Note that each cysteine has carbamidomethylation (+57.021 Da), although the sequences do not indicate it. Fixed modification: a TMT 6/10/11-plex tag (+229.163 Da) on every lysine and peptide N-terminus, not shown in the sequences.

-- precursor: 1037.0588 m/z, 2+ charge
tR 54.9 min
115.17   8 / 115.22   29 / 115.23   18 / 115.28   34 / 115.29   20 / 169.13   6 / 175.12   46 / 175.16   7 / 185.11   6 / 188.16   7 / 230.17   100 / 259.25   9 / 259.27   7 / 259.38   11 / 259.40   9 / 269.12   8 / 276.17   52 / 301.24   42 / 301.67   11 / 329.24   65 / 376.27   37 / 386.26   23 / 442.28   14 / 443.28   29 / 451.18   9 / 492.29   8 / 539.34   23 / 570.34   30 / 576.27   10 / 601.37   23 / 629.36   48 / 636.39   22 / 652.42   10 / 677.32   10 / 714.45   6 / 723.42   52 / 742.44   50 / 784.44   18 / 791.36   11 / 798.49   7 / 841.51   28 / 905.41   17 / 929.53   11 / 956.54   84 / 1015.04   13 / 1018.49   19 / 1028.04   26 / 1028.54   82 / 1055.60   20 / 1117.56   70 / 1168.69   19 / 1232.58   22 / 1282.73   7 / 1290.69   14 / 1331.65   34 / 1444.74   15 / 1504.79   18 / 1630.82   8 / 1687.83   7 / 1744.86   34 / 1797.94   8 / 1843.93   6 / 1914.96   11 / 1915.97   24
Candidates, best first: {"VGGWIVDVLNNTGNETR": 0.90}
Calculated monoisotopic mass: 2072.0854 Da; Precursor error: +8.5 ppm; Bonds covered: 14 of 16; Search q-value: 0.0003; Source protein: Serine hydroxymethyltransferase (glyA, A0ABX6NE86); Position in protein: 376-392; Protein's organism: Oceanidesulfovibrio marinus; Order taken from the database: G13-E15
Marked peaks:
175.12  y1
230.17  cleaved tag
276.17  y2
301.24  a1
329.24  b1
386.26  b2
443.28  b3
576.27  y5
601.37  a4
629.36  b4
677.32  y6
714.45  a5
742.44  b5
791.36  y7
841.51  b6
905.41  y8
956.54  b7
1018.49  y9
1028.04  parent-H2O^2+
1028.54  parent-NH3^2+
1055.60  b8
1117.56  y10
1168.69  b9
1232.58  y11
1282.73  b10
1331.65  y12
1444.74  y13
1630.82  y14
1687.83  y15
1744.86  y16
1797.94  b15

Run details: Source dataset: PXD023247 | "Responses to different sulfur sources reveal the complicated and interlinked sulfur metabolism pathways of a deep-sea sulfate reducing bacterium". Biological source: Oceanidesulfovibrio marinus. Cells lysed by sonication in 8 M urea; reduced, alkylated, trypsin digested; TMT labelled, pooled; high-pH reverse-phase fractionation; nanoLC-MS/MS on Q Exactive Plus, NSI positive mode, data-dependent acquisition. Sample details: run type: fraction series; strain: CS1; material: cells. The enzyme used for digestion was trypsin. Setup: Q Exactive Plus, HCD.